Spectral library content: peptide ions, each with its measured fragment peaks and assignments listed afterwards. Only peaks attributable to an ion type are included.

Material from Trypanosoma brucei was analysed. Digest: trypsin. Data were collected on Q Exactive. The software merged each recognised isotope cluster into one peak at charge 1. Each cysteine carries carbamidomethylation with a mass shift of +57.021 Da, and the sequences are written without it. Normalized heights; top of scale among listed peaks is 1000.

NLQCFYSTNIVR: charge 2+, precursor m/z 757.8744
'101.072','269' imm. Q
'120.081','111' imm. F
'136.076','89' imm. Y
'175.119','201' y1+
'200.140','578' a2+
'213.160','36' internal IV
'228.135','215' b2+
'242.150','33' internal LQ
'274.187','94' y2+
'289.097','83' internal QC
'338.183','36' b3-H2O+
'339.165','71' b3-NH3+
'356.193','263' b3+
'387.273','37' y3+
'501.315','74' y4+
'516.224','52' b4+
'602.362','150' y5+
'689.395','516' y6+
'852.458','692' y7+
'999.527','596' y8+
'1141.541','39' y9-H2O+
'1159.557','1000' y9+
'1269.604','416' y10-H2O+
'1287.617','348' y10+
Confidence in the match: 99%

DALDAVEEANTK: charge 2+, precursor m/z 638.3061
'129.103','290' y1-H2O+
'130.087','111' y1-NH3+
'147.113','220' y1+
'159.077','618' a2+
'187.072','886' b2+
'201.124','87' internal LD-CO
'229.119','246' internal LD
'248.161','131' y2+
'286.138','123' internal DAV
'300.156','435' b3+
'345.177','79' y3-NH3+
'362.204','226' y3+
'415.182','236' b4+
'433.241','293' y4+
'486.219','166' b5+
'562.284','329' y5+
'585.291','91' b6+
'673.312','164' y6-H2O+
'691.325','846' y6+
'790.394','720' y7+
'861.432','588' y8+
'959.437','88' y9-NH3+
'976.460','1000' y9+
'1089.540','147' y10+
Confidence in the match: 99%

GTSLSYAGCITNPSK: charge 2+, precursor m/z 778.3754
'129.102','306' y1-H2O+
'130.086','135' y1-NH3+
'136.076','299' imm. Y
'141.066','49' b2-H2O+
'147.113','231' y1+
'159.076','53' b2+
'173.129','115' internal SL-CO
'185.093','32' internal PS
'201.124','56' internal SL
'228.098','547' b3-H2O+
'234.145','99' y2+
'246.109','146' b3+
'313.187','187' y3-H2O+
'331.198','747' y3+
'341.181','137' b4-H2O+
'410.202','35' y7++
'428.215','172' b5-H2O+
'445.240','189' y4+
'546.293','326' y5+
'876.423','996' y8+
'947.461','1000' y9+
'1110.527','501' y10+
'1111.512','199' b11+
'1197.557','533' y11+
Confidence in the match: 99%

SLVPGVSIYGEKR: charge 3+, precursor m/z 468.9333
'136.076','816' imm. Y
'155.082','383' internal PG
'173.129','884' a2+
'175.119','381' y1+
'201.124','708' b2+
'254.150','178' internal VPG
'303.213','145' y2+
'341.182','90' internal PGVS
'489.280','220' y4+
'652.342','426' y5+
'765.424','156' y6+
'852.458','660' y7+
'951.528','119' y8+
'1008.550','406' y9+
'1105.603','1000' y10+
Confidence in the match: 99%

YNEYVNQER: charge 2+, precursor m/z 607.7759
'102.056','49' imm. E
'136.076','1000' imm. Y
'175.119','214' y1+
'216.099','43' internal NE-CO
'226.082','49' internal NE-H2O
'244.093','86' internal NE
'250.119','62' a2+
'261.088','170' b2-NH3+
'278.114','362' b2+
'304.162','49' y2+
'390.130','145' b3-NH3+
'407.157','216' b3+
'432.222','68' y3+
'529.238','81' y4-NH3+
'546.264','473' y4+
'628.306','39' y5-NH3+
'645.333','651' y5+
'808.397','581' y6+
'919.430','49' y7-H2O+
'920.420','41' y7-NH3+
'937.439','594' y7+
'1034.458','43' y8-NH3+
'1051.483','198' y8+
Confidence in the match: 99%

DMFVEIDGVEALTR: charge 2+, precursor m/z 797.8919
'102.056','143' imm. E
'120.081','1000' imm. F
'175.120','433' y1+
'187.144','127' internal LT-CO
'197.129','178' internal LT-H2O
'201.123','266' internal VE-CO
'215.140','151' internal LT
'219.080','413' a2+
'229.118','153' internal VE
'247.075','714' b2+
'394.144','678' b3+
'589.335','174' y5+
'745.422','641' y7+
'860.449','685' y8+
'973.536','486' y9+
'1102.578','928' y10+
'1201.655','214' y11+
Confidence in the match: 99%